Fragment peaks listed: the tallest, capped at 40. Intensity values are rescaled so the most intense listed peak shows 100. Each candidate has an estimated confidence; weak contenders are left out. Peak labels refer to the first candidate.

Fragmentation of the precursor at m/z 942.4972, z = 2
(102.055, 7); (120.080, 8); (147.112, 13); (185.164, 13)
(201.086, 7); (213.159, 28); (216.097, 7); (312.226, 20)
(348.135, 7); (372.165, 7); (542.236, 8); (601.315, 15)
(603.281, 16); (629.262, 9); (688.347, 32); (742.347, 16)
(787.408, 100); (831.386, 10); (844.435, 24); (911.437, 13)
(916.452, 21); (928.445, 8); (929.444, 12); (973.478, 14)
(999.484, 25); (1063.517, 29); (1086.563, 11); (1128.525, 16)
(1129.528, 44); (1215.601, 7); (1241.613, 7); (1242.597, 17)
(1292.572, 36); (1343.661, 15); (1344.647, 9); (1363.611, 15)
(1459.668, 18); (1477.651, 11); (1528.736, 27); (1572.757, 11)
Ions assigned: 102.055 imm E; 147.112 y1; 185.164 a2; 213.159 b2; 312.226 b3; 601.315 y5; 688.347 y6; 787.408 y7; 844.435 y8; 973.478 y9; 1086.563 y10; 1215.601 y11; 1344.647 y12; 1459.668 y13; 1572.757 y14
Sequence: LVVLDEELEGVSPDELK (confidence 99%)
PTMs: none; Molecular formula: C83H138N18O31; Theoretical neutral mass: 1882.9775 Da; Precursor error: +1.2 ppm; Matched intensity: 45%; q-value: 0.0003; Observed mass: 1882.980 Da; Order not shown by the fragments: L1-V2, P13-L16

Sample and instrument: Organisms in this study: Homo sapiens and Mus musculus. Conditions of this sample: method: HCD, Orbitrap MS/MS peak list (MaxQuant). Protease used: trypsin. Multiply charged fragments may be listed at their singly charged m/z, since the data were charge-deconvoluted.